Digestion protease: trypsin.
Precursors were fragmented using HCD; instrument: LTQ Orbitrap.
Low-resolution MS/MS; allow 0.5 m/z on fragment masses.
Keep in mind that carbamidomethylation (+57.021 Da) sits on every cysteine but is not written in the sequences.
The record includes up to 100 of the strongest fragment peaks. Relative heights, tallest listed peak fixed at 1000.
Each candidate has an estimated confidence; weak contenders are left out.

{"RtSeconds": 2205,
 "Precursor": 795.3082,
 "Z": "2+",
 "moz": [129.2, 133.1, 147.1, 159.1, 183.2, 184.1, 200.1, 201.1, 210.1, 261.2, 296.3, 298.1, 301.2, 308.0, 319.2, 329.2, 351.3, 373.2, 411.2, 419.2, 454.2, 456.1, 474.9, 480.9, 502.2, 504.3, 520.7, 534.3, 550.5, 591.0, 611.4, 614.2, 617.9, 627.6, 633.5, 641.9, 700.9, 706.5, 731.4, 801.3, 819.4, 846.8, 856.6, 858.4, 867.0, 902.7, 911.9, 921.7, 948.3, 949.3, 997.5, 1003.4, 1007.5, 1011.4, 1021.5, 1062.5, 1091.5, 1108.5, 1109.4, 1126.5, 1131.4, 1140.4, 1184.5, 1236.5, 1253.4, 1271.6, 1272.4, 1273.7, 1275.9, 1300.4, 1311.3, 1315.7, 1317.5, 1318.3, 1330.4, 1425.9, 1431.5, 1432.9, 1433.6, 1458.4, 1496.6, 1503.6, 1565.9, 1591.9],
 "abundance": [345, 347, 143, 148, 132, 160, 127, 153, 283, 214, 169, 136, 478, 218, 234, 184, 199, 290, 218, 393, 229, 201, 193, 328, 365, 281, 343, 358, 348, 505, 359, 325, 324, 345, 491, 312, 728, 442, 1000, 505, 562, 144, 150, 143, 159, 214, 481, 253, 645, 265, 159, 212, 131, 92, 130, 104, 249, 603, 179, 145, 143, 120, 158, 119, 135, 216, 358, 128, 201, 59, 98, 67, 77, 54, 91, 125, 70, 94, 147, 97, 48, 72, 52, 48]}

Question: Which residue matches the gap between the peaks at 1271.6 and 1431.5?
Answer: Gap 159.9: cysteine (C) with carbamidomethylation, residue mass 160.0.

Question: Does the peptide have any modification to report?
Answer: Nope.

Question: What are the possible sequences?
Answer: ASCYCEGEEKDEL
Confidence: 0.99

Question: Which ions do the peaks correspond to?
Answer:
b2: 159.1
y2: 261.2
b3-H2O: 301.2
b3: 319.2
a4: 454.2
y8^2: 474.9
y4: 504.3
a5: 614.2
y5: 633.5
y7: 819.4
y8: 948.3
y8+i: 949.3
y9-NH3: 1091.5
y9: 1108.5
y9+i: 1109.4
y10-H2O: 1253.4
y10: 1271.6
y11: 1431.5
b12: 1458.4

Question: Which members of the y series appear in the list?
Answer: y2, y4, y5, y7, y8, y9, y10 and y11.

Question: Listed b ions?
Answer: b2, b3 and b12.

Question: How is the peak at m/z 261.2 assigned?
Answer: Peak at m/z 261.2, assigned y2: the last 2 residues (EL), charge 1+.